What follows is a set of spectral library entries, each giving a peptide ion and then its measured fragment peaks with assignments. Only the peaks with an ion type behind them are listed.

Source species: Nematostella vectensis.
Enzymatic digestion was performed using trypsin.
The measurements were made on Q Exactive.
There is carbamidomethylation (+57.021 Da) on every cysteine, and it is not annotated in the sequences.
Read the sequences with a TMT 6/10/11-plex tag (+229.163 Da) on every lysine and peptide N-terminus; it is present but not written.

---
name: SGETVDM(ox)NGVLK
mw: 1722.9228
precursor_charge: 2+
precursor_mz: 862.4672
x: [230.169,376.274,830.466,818.405,489.357,503.264,842.525,604.311,317.200,703.379,675.384,645.446,289.206,475.269,957.552,1072.506,790.410,759.489,1171.573,374.222,576.316,588.426,1015.484]
h: [999,711,491,441,365,324,233,217,207,156,148,131,126,114,98,98,96,93,74,73,61,58,56]
assignment: ["whole tag","y1","precursor-CH4SO++","b6","y2","b3","y6-CH4SO","b4","b1","b5","a5","y4","a1","a3","y7-CH4SO","b9-CH4SO","a6","y5","b10-CH4SO","b2","a4","y3","b8-CH4SO"]
How sure: confident

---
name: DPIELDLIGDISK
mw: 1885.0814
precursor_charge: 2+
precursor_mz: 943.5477
x: [345.196,230.169,576.390,912.484,748.438,1541.894,974.604,684.374,463.306,376.275,1025.568,1310.699,861.521,1089.631,555.332,1138.652,1202.717,527.337,1331.758,797.458,568.297,691.417,340.185,442.249,183.149,656.379,681.380,211.143,1423.782]
h: [999,539,418,416,387,304,270,269,242,206,206,183,182,148,132,118,106,103,93,80,77,77,69,61,57,53,50,44,41]
assignment: ["b1","whole tag","y3","b6","y5","y12","y7","b4","y2","y1","b7","b10","y6","y8","b3","b8","y9","a3","y10","b5","internal PIELD","y4","internal PIE","b2","internal PI-CO","a4","internal PIELDL","internal PI","b11"]
How sure: confident

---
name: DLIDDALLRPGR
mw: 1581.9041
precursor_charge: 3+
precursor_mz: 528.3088
x: [782.497,801.416,897.524,329.192,581.350,686.390,458.280,1238.717,872.453,175.118,345.196,571.363,468.266,312.165,157.132,230.169,694.434,112.087,995.524,765.471,985.534,1254.722,187.071,185.127,430.285,231.060,356.234,311.182,598.375,1125.631]
h: [999,510,417,337,292,259,254,183,180,173,163,137,112,109,103,100,85,84,71,66,57,50,49,45,44,43,41,40,40,39]
assignment: ["y7","b5","y8","y3","y5-NH3","b4","b2","y11","b6","y1","b1","b3","y4-NH3","y3-NH3","internal AL-CO","whole tag","y6-NH3","immonium R-NH3","y9-NH3","y7-NH3","b7","b9","internal DA","internal AL","a2","internal DD","y6++","y3-H2O","y5","y10"]
How sure: confident

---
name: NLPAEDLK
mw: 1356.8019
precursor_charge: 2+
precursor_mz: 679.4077
x: [344.211,230.169,901.514,457.295,489.357,429.300,376.274,869.452,670.891,604.384,316.217,1014.598,733.426,804.463,754.426]
h: [999,919,792,603,582,463,341,298,146,142,123,119,90,83,77]
assignment: ["b1","whole tag","y6","b2","y2","a2","y1","b6","precursor-NH3++","y3","a1","y7","y4","y5","b5"]
How sure: confident

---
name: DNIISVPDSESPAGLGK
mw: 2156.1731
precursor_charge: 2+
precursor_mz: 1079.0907
x: [1286.673,772.436,572.321,685.405,771.489,871.504,853.494,544.327,754.426,433.295,459.238,230.169,1074.594,858.520,603.400,345.195,1472.773,376.274,843.509,1083.583,546.379,657.410,1385.741,1585.856,1268.663,431.243,744.441,1386.688,1189.619,1299.659,987.562,674.436]
h: [999,755,645,543,485,455,421,406,397,396,376,368,320,257,252,221,203,172,165,116,108,90,84,79,71,62,55,50,49,44,44,43]
assignment: ["y11","b5","b3","b4","y6","b6","b6-H2O","a3","b5-H2O","y2","b2","whole tag","y9","y7","y4","b1","y13","y1","a6","b8","y3","y5-NH3","y12","y14","y11-H2O","a2","a5","b11","y10","b10","y8","y5"]
How sure: confident

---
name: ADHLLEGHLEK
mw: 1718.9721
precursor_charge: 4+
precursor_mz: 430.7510
x: [110.071,553.291,416.233,505.316,525.296,618.400,376.274,666.375,230.169,167.092,755.459,195.087,812.480,965.522,535.281,487.306,437.213,1054.607,941.522,324.129,908.500,102.055,638.380,306.118,923.511]
h: [999,397,325,290,210,184,168,126,125,81,78,72,68,66,52,48,48,46,45,40,37,30,27,26,26]
assignment: ["immonium H","b3","b2","y2","a3","y3","y1","b4","whole tag","internal GH-CO","y4","internal GH","y5","b7","b3-H2O","y2-H2O","internal LEGH","y7","y6","internal EGH","b6","immonium E","a4","internal EGH-H2O","y6-H2O"]
How sure: confident